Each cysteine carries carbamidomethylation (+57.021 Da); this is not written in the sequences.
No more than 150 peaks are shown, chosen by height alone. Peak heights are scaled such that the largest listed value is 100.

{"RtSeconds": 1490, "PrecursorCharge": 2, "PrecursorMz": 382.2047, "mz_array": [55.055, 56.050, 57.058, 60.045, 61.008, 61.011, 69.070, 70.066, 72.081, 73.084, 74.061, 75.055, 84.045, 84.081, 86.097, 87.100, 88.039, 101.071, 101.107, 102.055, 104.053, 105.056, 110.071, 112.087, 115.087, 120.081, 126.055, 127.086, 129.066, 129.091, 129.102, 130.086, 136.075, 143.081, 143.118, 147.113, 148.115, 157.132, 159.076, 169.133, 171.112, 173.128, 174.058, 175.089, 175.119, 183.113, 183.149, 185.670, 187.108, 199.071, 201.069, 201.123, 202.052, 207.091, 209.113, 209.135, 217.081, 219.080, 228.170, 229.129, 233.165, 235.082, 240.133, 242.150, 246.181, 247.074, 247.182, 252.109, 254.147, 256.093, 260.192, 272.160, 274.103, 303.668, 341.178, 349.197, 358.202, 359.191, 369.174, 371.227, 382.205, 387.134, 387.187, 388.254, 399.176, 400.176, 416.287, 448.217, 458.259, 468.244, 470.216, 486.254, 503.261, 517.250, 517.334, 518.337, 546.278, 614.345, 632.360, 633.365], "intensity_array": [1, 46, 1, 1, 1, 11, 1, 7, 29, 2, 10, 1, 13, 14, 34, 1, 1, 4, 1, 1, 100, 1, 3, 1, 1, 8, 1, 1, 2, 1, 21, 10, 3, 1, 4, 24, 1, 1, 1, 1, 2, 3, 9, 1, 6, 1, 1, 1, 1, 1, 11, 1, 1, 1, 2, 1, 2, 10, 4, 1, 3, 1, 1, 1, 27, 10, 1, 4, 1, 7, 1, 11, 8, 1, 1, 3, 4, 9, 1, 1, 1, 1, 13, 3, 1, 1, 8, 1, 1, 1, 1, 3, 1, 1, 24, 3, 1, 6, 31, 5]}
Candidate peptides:
1) MDTGIVK	95%
Modifications: none | Calculated mass: 762.3946 Da | Observed mass: 762.395 Da | Order not fixed by the main ion series: G4-I5
Assignments: 72.08 -> Imm-V, 73.08 -> Imm-V iso1, 74.06 -> Imm-T, 84.08 -> Imm-K-NH3, 86.10 -> Imm-L/I, 87.10 -> Imm-L/I iso1, 88.04 -> Imm-D, 101.11 -> Imm-K, 104.05 -> Imm-M, 105.06 -> Imm-M iso1, 129.10 -> y1-H2O, 130.09 -> y1-NH3, 143.12 -> internal-GI-CO, 147.11 -> y1, 148.12 -> y1 iso1, 159.08 -> internal-TG, 171.11 -> internal-GI, 199.07 -> internal-DT-H2O, 217.08 -> internal-DT, 219.08 -> a2, 228.17 -> y2-H2O, 246.18 -> y2, 247.07 -> b2, 247.18 -> y2 iso1, 254.15 -> internal-TGI-H2O, 256.09 -> internal-DTG-H2O, 272.16 -> internal-TGI, 274.10 -> internal-DTG, 371.23 -> internal-TGIV, 382.21 -> p^2+, 387.13 -> b4-H2O, 387.19 -> internal-DTGI, 416.29 -> y4, 517.33 -> y5, 518.34 -> y5 iso1, 614.35 -> y6-H2O, 632.36 -> y6, 633.37 -> y6 iso1

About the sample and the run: Sample origin: Burkholderia sp. H5.7(2011). Sample details: strain: SRS-46; genome: SAMN08567954; material: cells; treatment: uranyl nitrate; dose: 1000 µM uranium; time: 1 day; medium: 4 M medium with 0.04% yeast extract. Proteolysis was carried out with trypsin. Data acquired on Q Exactive.